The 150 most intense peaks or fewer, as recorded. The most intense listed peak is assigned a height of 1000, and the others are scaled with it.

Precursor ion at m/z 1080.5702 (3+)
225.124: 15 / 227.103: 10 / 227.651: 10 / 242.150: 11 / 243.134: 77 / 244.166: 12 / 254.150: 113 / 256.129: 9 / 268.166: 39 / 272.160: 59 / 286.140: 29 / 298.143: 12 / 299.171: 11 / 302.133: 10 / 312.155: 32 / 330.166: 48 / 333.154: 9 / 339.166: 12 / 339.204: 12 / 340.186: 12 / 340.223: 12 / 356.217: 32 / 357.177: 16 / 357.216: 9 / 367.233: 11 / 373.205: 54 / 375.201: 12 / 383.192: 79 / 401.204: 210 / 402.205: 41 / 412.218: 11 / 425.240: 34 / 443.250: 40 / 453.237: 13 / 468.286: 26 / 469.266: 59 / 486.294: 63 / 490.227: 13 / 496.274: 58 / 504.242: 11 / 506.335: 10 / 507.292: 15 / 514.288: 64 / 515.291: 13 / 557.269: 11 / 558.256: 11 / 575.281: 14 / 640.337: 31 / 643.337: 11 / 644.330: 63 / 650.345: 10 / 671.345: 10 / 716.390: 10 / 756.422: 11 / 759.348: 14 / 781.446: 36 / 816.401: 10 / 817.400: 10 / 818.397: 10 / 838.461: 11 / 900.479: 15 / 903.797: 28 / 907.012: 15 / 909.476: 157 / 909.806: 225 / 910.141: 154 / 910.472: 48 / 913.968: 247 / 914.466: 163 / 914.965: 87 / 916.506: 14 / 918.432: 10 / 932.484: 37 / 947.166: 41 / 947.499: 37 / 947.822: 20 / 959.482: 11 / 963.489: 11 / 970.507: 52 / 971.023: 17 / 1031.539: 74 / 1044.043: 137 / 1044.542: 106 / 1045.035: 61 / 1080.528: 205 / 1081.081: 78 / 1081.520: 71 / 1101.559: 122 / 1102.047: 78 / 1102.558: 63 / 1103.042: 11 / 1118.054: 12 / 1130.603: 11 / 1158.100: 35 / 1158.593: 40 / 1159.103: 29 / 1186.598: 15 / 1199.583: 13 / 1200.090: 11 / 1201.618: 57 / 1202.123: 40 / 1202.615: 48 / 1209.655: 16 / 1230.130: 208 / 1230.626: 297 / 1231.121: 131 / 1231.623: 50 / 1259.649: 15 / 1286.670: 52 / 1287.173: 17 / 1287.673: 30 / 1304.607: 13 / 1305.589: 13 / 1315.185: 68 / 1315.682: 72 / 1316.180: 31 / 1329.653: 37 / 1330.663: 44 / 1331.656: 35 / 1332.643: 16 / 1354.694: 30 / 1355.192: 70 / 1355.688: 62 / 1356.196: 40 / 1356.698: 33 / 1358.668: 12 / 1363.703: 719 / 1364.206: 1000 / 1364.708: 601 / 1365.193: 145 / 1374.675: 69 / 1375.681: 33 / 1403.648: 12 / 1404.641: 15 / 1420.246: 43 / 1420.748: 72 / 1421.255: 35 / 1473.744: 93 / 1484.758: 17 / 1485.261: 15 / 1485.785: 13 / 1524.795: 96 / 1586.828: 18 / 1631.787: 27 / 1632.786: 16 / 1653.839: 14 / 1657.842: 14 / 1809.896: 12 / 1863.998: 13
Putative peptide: ASLELPGLGSIDFIPTNRPAQVSMASNAGLGR 0.90
Modified residues: none | Molecular formula: C140H231N41O45S | Precursor error: +3.7 ppm | Bond coverage: 14 of 31 | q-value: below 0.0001 | Source protein: Lipoprotein (MXAN_2270, Q1DA32) | Taxon: Myxococcus xanthus | Residues the ladder does not order: A1-L3, P15-R18, P19-M24, A25-R32
Ion assignments: {"373.205": "y(8)^2", "1358.668": "y(14)", "913.968": "y(18)^2", "970.507": "y(19)^2", "1044.043": "y(20)^2", "1101.559": "y(21)^2", "1158.100": "y(22)^2", "1201.618": "y(23)^2", "1230.130": "y(24)^2", "1286.670": "y(25)^2", "1315.185": "y(26)^2", "1363.703": "y(27)^2", "1420.246": "y(28)^2", "1484.758": "y(29)^2", "272.160": "b(3)", "401.204": "b(4)", "514.288": "b(5)", "781.446": "b(8)", "838.461": "b(9)", "1809.896": "y(18)-17", "1354.694": "y(27)-18^2", "1355.192": "y(27)-17^2", "254.150": "b(3)-18", "383.192": "b(4)-18", "496.274": "b(5)-18", "650.345": "b(7)-18", "1863.998": "b(18)-18", "1130.603": "b(22)-17^2", "1524.795": "b(31)-17^2", "244.166": "a(3)", "486.294": "a(5)", "225.124": "int. LE-18", "242.150": "int. AGL", "243.134": "int. LE", "268.166": "int. LPG", "299.171": "int. AQV", "312.155": "int. SLE-18", "330.166": "int. SLE", "340.186": "int. ELP", "356.217": "int. LEL", "412.218": "int. PGLGS", "443.250": "int. SLEL", "402.205": "b(4) isotope", "515.291": "b(5) isotope", "914.466": "y(18)^2 isotope", "914.965": "y(18)^2 2nd isotope", "1044.542": "y(20)^2 isotope", "1045.035": "y(20)^2 2nd isotope", "1158.593": "y(22)^2 isotope", "1159.103": "y(22)^2 2nd isotope", "1202.123": "y(23)^2 isotope", "1202.615": "y(23)^2 2nd isotope", "1230.626": "y(24)^2 isotope", "1231.121": "y(24)^2 2nd isotope", "1231.623": "y(24)^2 3rd isotope", "1287.173": "y(25)^2 isotope", "1287.673": "y(25)^2 2nd isotope", "1315.682": "y(26)^2 isotope", "1316.180": "y(26)^2 2nd isotope", "1355.688": "y(27)-17^2 isotope", "1356.196": "y(27)-17^2 2nd isotope", "1356.698": "y(27)-17^2 3rd isotope", "1364.206": "y(27)^2 isotope", "1364.708": "y(27)^2 2nd isotope", "1420.748": "y(28)^2 isotope", "1421.255": "y(28)^2 2nd isotope", "1485.261": "y(29)^2 isotope"}

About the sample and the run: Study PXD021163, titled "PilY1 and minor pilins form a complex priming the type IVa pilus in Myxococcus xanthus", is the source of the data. Sampled organism(s): Myxococcus xanthus DK 1622. Sample details: strain: DK1622 derivative. Peptides were generated by digestion with trypsin. Measured on Q Exactive.